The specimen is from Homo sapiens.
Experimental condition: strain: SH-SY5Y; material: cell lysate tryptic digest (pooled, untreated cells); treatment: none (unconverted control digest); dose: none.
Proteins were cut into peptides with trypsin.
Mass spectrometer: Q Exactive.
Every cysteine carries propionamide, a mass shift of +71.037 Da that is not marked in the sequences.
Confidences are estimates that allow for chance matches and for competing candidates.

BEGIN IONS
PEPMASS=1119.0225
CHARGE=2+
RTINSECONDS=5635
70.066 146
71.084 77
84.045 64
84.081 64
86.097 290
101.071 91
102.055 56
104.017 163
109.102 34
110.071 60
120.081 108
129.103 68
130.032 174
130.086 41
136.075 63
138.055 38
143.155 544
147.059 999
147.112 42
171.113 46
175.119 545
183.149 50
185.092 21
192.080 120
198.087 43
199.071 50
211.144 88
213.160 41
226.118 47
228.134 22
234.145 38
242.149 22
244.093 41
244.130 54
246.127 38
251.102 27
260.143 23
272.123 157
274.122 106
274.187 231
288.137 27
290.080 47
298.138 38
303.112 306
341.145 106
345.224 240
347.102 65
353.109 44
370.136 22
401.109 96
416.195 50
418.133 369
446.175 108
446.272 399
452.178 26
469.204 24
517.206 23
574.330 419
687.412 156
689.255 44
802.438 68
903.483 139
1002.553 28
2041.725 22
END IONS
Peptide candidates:
1. GDVCQDCIQMVTDIQTAVR, very high
PTMs: only the fixed ones | Monoisotopic mass: 2236.0286 Da | Intensity explained: 40% | Bonds covered: 12 of 18 | Source protein: Prosaposin (PSAP, P07602) | Precursor neutral mass: 2236.030 Da | Specificity: one end was not made by the enzyme
Marked peaks: 84.05 is Q-NH3 immonium, 86.10 is L/I immonium, 101.07 is Q immonium, 175.12 is y1+, 244.13 is a3+, 272.12 is b3+, 274.19 is y2+, 345.22 is y3+, 416.20 is CIQ internal, 446.18 is b4+, 446.27 is y4+, 517.21 is DVCQ internal, 574.33 is y5+, 687.41 is y6+, 689.26 is b6+, 802.44 is y7+, 903.48 is y8+, 1002.55 is y9+